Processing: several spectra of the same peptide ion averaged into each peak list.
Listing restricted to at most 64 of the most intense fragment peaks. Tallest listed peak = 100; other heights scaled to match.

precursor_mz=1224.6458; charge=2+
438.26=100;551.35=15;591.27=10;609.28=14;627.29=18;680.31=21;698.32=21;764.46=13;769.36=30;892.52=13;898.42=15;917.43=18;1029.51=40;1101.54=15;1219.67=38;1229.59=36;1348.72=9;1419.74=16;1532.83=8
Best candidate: EGPETIAAFIAEPVMGAGGVIPPPK
Match probability: 90%
Alternatives: none close
Modifications: none | Matched intensity: 90% | Bonds covered: 11 of 24
Peaks accounted for:
438.26,y4
551.35,y5
609.28,b6-H2O
627.29,b6
680.31,b7-H2O
698.32,b7
764.46,y8
769.36,b8
892.52,y10
898.42,b9-H2O
1029.51,b10
1219.67,y13
1229.59,b12
1348.72,y14
1419.74,y15
1532.83,y16

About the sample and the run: Species of origin: Zea mays. Peptides were fragmented with CID.